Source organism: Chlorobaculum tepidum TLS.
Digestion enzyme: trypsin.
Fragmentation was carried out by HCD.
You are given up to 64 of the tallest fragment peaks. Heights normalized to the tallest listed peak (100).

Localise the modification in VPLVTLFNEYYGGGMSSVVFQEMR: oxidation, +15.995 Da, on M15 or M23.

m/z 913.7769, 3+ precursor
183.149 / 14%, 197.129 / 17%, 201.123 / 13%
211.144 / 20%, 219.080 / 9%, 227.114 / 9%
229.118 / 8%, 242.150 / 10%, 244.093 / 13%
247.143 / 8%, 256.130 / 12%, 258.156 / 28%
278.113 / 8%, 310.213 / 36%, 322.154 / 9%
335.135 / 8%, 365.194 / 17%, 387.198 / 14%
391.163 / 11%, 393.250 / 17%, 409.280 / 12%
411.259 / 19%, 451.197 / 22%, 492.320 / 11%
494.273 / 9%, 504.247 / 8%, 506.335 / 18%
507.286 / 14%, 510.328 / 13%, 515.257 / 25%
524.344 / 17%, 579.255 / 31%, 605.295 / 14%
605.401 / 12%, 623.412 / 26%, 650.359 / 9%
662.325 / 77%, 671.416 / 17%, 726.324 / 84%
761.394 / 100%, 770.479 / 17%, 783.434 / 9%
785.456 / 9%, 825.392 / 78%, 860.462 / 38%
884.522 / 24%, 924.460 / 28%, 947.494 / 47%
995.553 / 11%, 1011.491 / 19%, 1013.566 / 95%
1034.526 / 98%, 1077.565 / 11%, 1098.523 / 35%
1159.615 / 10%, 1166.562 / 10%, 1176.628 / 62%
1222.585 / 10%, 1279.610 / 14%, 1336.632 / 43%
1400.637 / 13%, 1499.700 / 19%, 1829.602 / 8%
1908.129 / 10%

Agreement with y5 at 726.324, y6 at 825.392 and y9 at 1098.523 is found for M23 but not for M15. Site = M23; peptide = VPLVTLFNEYYGGGMSSVVFQEM(ox)R.

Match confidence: near certain, 98%
Fragment annotation:
internal PL-CO	183.149
b2	197.129
internal VT	201.123
internal PL	211.144
internal MS	219.080
internal NE	244.093
internal VF	247.143
y2-CH4SO	258.156
internal YGG	278.113
b3	310.213
y2	322.154
internal YGGG	335.135
y3-CH4SO	387.198
internal FNE	391.163
b4	409.280
internal PLVT	411.259
y3	451.197
b5-H2O	492.320
internal LFNE	504.247
b5	510.328
y4-CH4SO	515.257
internal PLVTL	524.344
y4	579.255
b6-H2O	605.401
b6	623.412
y5-CH4SO	662.325
internal PLVTLF	671.416
y5	726.324
y6-CH4SO	761.394
b7	770.479
y6	825.392
y7-CH4SO	860.462
b8	884.522
y7	924.460
y8-CH4SO	947.494
b9-H2O	995.553
y8	1011.491
b9	1013.566
y9-CH4SO	1034.526
y9	1098.523
b10	1176.628
y11-CH4SO	1222.585
y12-CH4SO	1279.610
y13-CH4SO	1336.632
y13	1400.637
y14-CH4SO	1499.700